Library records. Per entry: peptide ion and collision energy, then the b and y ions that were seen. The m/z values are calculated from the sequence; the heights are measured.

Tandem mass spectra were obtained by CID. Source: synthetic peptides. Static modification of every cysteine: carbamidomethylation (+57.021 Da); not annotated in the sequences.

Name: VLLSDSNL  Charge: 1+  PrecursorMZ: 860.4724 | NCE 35
<pre>
1. 246.145 = 2 (y2)
2. 326.244 = 9 (b3)
3. 333.177 = 2 (y3)
4. 413.276 = 10 (b4)
5. 448.204 = 7 (y4)
6. 528.303 = 48 (b5)
7. 535.236 = 64 (y5)
8. 615.335 = 33 (b6)
9. 648.320 = 85 (y6)
10. 729.378 = 100 (b7)
11. 761.404 = 1 (y7)
</pre>

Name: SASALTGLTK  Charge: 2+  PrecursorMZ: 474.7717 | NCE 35
<pre>
1. 147.113 = 4 (y1)
2. 159.076 = 21 (b2)
3. 246.108 = 10 (b3)
4. 248.160 = 9 (y2)
5. 260.160 = 1 (y5^2)
6. 317.146 = 9 (b4)
7. 361.245 = 8 (y3)
8. 395.737 = 34 (y8^2)
9. 418.266 = 29 (y4)
10. 430.230 = 23 (b5)
11. 431.256 = 7 (y9^2)
12. 519.314 = 50 (y5)
13. 531.277 = 16 (b6)
14. 588.299 = 3 (b7)
15. 632.398 = 47 (y6)
16. 701.383 = 7 (b8)
17. 703.435 = 21 (y7)
18. 790.467 = 100 (y8)
19. 802.430 = 6 (b9)
</pre>

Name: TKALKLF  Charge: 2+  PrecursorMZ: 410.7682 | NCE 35
<pre>
1. 166.086 = 21 (y1)
2. 230.150 = 31 (b2)
3. 279.170 = 9 (y2)
4. 301.187 = 7 (b3)
5. 328.229 = 7 (b6^2)
6. 360.244 = 14 (y6^2)
7. 414.271 = 2 (b4)
8. 520.349 = 17 (y4)
9. 542.366 = 10 (b5)
10. 591.386 = 100 (y5)
11. 655.450 = 21 (b6)
</pre>

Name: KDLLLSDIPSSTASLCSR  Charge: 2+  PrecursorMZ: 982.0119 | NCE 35
<pre>
1. 357.213 = 3 (b3)
2. 422.182 = 2 (y3)
3. 470.297 = 3 (b4)
4. 535.266 = 2 (y4)
5. 541.808 = 1 (b10^2)
6. 583.381 = 7 (b5)
7. 622.298 = 3 (y5)
8. 670.413 = 3 (b6)
9. 693.335 = 3 (y6)
10. 785.440 = 19 (b7)
11. 794.383 = 3 (y7)
12. 860.451 = 2 (y16^2)
13. 881.415 = 6 (y8)
14. 894.956 = 1 (b17^2)
15. 898.524 = 42 (b8)
16. 917.964 = 9 (y17^2)
17. 968.447 = 5 (y9)
18. 995.577 = 2 (b9)
19. 1065.499 = 100 (y10)
20. 1082.609 = 1 (b10)
21. 1178.583 = 28 (y11)
22. 1270.689 = 2 (b12)
23. 1293.610 = 12 (y12)
24. 1341.726 = 2 (b13)
25. 1380.642 = 27 (y13)
26. 1493.726 = 11 (y14)
27. 1541.842 = 1 (b15)
28. 1606.811 = 3 (y15)
29. 1719.895 = 1 (y16)
30. 1788.905 = 1 (b17)
</pre>

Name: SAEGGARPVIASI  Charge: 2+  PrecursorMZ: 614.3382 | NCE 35
<pre>
1. 219.134 = 11 (y2)
2. 288.119 = 2 (b3)
3. 290.171 = 7 (y3)
4. 315.154 = 1 (b7^2)
5. 363.680 = 2 (b8^2)
6. 378.242 = 1 (y7^2)
7. 402.162 = 14 (b5)
8. 403.255 = 7 (y4)
9. 413.214 = 3 (b9^2)
10. 413.761 = 2 (y8^2)
11. 442.272 = 3 (y9^2)
12. 469.756 = 22 (b10^2)
13. 470.782 = 1 (y10^2)
14. 505.275 = 45 (b11^2)
15. 535.304 = 10 (y11^2)
16. 548.791 = 100 (b12^2)
17. 570.822 = 3 (y12^2)
18. 599.376 = 21 (y6)
19. 629.300 = 25 (b7)
20. 825.421 = 29 (b9)
21. 826.515 = 9 (y8)
22. 938.505 = 36 (b10)
23. 940.557 = 2 (y10)
24. 1009.543 = 31 (b11)
25. 1096.575 = 2 (b12)
</pre>

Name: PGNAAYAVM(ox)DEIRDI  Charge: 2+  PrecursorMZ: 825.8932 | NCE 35
<pre>
1. 269.124 = 5 (b3)
2. 340.162 = 7 (b4)
3. 403.230 = 13 (y3)
4. 411.199 = 8 (b5)
5. 516.314 = 14 (y4)
6. 539.266 = 1 (y9^2)
7. 574.262 = 10 (b6)
8. 645.357 = 27 (y5)
9. 656.316 = 1 (y11^2)
10. 702.832 = 31 (b13^2)
11. 744.367 = 12 (b8)
12. 748.856 = 1 (y13^2)
13. 760.384 = 100 (y6)
14. 777.367 = 5 (y14^2)
15. 891.403 = 2 (b9)
16. 907.419 = 27 (y7)
17. 1006.487 = 41 (y8)
18. 1077.525 = 43 (y9)
19. 1135.472 = 7 (b11)
20. 1240.588 = 40 (y10)
21. 1248.557 = 9 (b12)
22. 1311.625 = 18 (y11)
23. 1382.662 = 4 (y12)
24. 1496.705 = 2 (y13)
</pre>

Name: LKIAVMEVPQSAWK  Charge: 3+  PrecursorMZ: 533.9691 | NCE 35
<pre>
1. 242.186 = 3 (b2)
2. 328.712 = 2 (b6^2)
3. 333.192 = 2 (y2)
4. 358.690 = 77 (y6^2)
5. 393.233 = 10 (b7^2)
6. 408.224 = 11 (y7^2)
7. 426.307 = 2 (b4)
8. 442.767 = 25 (b8^2)
9. 472.745 = 4 (y8^2)
10. 491.261 = 5 (y4)
11. 525.376 = 8 (b5)
12. 587.800 = 2 (y10^2)
13. 619.320 = 3 (y5)
14. 634.358 = 2 (b12^2)
15. 656.416 = 4 (b6)
16. 679.860 = 3 (y12^2)
17. 716.373 = 100 (y6)
18. 727.397 = 5 (b13^2)
19. 785.459 = 25 (b7)
20. 815.441 = 6 (y7)
21. 884.527 = 24 (b8)
22. 944.484 = 2 (y8)
</pre>

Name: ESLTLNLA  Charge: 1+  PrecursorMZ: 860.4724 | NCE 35
<pre>
1. 430.266 = 2 (y4)
2. 431.214 = 6 (b4)
3. 531.314 = 6 (y5)
4. 544.298 = 8 (b5)
5. 644.398 = 4 (y6)
6. 658.341 = 22 (b6)
7. 771.425 = 100 (b7)
</pre>

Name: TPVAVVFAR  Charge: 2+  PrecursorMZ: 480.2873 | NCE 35
<pre>
1. 175.119 = 3 (y1)
2. 199.108 = 13 (b2)
3. 246.156 = 5 (y2)
4. 296.184 = 2 (y5^2)
5. 298.176 = 27 (b3)
6. 369.213 = 28 (b4)
7. 381.237 = 12 (y7^2)
8. 393.224 = 31 (y3)
9. 429.763 = 70 (y8^2)
10. 468.282 = 22 (b5)
11. 492.293 = 70 (y4)
12. 567.350 = 11 (b6)
13. 591.361 = 82 (y5)
14. 662.398 = 100 (y6)
15. 714.419 = 2 (b7)
16. 761.467 = 48 (y7)
17. 785.456 = 1 (b8)
18. 858.520 = 2 (y8)
</pre>

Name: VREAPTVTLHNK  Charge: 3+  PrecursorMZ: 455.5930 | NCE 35
<pre>
1. 147.113 = 1 (y1)
2. 199.611 = 1 (y3^2)
3. 256.177 = 9 (b2)
4. 261.156 = 18 (y2)
5. 277.158 = 10 (b5^2)
6. 306.677 = 34 (y5^2)
7. 327.682 = 15 (b6^2)
8. 356.211 = 20 (y6^2)
9. 377.216 = 12 (b7^2)
10. 385.219 = 9 (b3)
11. 398.215 = 37 (y3)
12. 427.740 = 9 (b8^2)
13. 456.257 = 4 (b4)
14. 484.282 = 3 (b9^2)
15. 490.780 = 1 (y9^2)
16. 511.299 = 35 (y4)
17. 553.309 = 29 (b5)
18. 555.301 = 2 (y10^2)
19. 609.833 = 9 (b11^2)
20. 612.346 = 100 (y5)
21. 654.357 = 49 (b6)
22. 711.415 = 17 (y6)
23. 753.425 = 23 (b7)
24. 812.462 = 4 (y7)
25. 854.473 = 6 (b8)
26. 967.557 = 5 (b9)
</pre>

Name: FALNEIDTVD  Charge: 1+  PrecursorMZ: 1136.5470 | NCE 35
<pre>
1. 575.282 = 5 (b5)
2. 688.366 = 9 (b6)
3. 691.314 = 2 (y6)
4. 803.393 = 13 (b7)
5. 805.357 = 2 (y7)
6. 904.441 = 19 (b8)
7. 1003.509 = 100 (b9)
</pre>

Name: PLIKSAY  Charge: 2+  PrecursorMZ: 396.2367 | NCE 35
<pre>
1. 182.081 = 14 (y1)
2. 211.144 = 32 (b2)
3. 253.118 = 2 (y2)
4. 305.700 = 6 (b6^2)
5. 324.228 = 5 (b3)
6. 340.150 = 2 (y3)
7. 452.323 = 3 (b4)
8. 468.245 = 11 (y4)
9. 539.355 = 1 (b5)
10. 581.329 = 100 (y5)
11. 610.392 = 12 (b6)
12. 694.413 = 21 (y6)
</pre>